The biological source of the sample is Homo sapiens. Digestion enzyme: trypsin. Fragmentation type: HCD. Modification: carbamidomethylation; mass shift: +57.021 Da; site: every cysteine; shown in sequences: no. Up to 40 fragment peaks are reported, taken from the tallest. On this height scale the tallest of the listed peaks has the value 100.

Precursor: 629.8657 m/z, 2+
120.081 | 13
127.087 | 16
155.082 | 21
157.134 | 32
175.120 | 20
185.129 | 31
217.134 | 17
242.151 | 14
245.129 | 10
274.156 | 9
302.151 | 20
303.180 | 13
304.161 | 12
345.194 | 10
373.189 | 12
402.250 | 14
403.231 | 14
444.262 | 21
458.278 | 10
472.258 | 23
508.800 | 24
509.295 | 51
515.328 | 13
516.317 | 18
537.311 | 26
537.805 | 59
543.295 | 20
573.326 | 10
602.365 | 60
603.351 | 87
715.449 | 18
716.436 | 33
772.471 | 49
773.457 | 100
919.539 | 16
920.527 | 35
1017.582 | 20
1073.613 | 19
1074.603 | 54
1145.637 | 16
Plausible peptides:
- IAGPFGLSLVQ[Deamidated]R (0.99)
Mods: deamidation on Q11; Formula: C58H95N15O16; Error: +6.9 ppm; Backbone bonds with an ion: 11 of 11; Protein match: 1-acylglycerol-3-phosphate O-acyltransferase ABHD5 (ABHD5, Q8WTS1); Location: 216-227; Observed mass: 1257.717 Da
Peaks accounted for:
120.08  immonium F
127.09  GP-CO internal
155.08  GP internal
157.13  a2
175.12  y1
185.13  b2
217.13  PF-CO internal
242.15  b3
245.13  PF internal
302.15  GPF internal
304.16  y2
373.19  AGPF internal
403.23  y3
509.30  y9 2+
516.32  y4
537.81  y10 2+
543.30  b6
573.33  y11 2+
603.35  y5
716.44  y6
773.46  y7
920.53  y8
1017.58  y9
1074.60  y10
1145.64  y11